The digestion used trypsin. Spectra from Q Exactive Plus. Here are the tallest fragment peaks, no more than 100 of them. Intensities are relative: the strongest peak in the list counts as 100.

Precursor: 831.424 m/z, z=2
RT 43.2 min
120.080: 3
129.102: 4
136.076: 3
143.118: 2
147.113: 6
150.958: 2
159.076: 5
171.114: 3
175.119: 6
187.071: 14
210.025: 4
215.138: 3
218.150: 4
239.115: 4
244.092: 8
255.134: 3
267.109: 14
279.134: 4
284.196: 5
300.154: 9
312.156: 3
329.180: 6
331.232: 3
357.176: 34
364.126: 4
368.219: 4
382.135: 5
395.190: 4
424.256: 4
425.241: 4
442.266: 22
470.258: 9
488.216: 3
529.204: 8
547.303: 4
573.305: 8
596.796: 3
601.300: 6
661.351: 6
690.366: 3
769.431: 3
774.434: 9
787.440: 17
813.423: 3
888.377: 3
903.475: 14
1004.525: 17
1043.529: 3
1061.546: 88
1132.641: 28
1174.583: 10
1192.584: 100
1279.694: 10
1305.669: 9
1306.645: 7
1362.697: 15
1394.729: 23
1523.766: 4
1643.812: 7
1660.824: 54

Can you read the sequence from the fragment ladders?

Taking the precursor at m/z 831.424 with its charge of 2+, we get a neutral mass of 1660.833 Da.

y series, read from the C-terminus, beginning at water plus a proton (19.018):
y1 147.113: +128.095 = K
y2 218.150: +71.037 = A
y3 331.232: +113.082 = L/I
y5 547.303: +216.071 = a gap (could be D + T, or E + S, in either order)
y6 661.351: +114.048 = N
y7 774.434: +113.083 = L/I
y8 903.475: +129.041 = E
y9 1004.525: +101.050 = T
y10 1061.546: +57.021 = G
y11 1192.584: +131.038 = M
y12 1305.669: +113.085 = L/I
y13 1362.697: +57.028 = G
Beyond the last y ion, up to the whole peptide (MH+): 299.14 = a gap (could be L/I + W, in either order)

Beginning at a proton (1.007), read the b ions from the N-terminus:
b(n) 187.071: +186.064 = a gap (could be W, or A + D, or E + G, in either order)
b(n) 300.154: +113.083 = L/I
b(n) 357.176: +57.022 = G
b(n) 470.258: +113.082 = L/I
b(n) 601.300: +131.042 = M

So far the sequence reads {186.064}LGLMGTELN{216.071}LAK, with masses in place of the unread parts. Any L could be I.

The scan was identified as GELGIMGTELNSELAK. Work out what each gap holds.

186.064 = GE (calculated 186.064)
216.071 = SE (calculated 216.075)
Peptide mass: 1660.834 Da (calculated).

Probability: 99%
Peak annotations: 129.102 y1-18 | 143.118 int LG-28 | 147.113 y1 | 159.076 a2 | 171.114 int LG | 187.071 b2 | 218.150 y2 | 284.196 int LGI | 300.154 b3 | 329.180 a4 | 331.232 y3 | 357.176 b4 | 442.266 y4-18 | 470.258 b5 | 547.303 y5 | 573.305 a6 | 596.796 y11(2+) | 601.300 b6 | 661.351 y6 | 774.434 y7 | 903.475 y8 | 1004.525 y9 | 1043.529 y10-18 | 1061.546 y10 | 1174.583 y11-18 | 1192.584 y11 | 1305.669 y12 | 1362.697 y13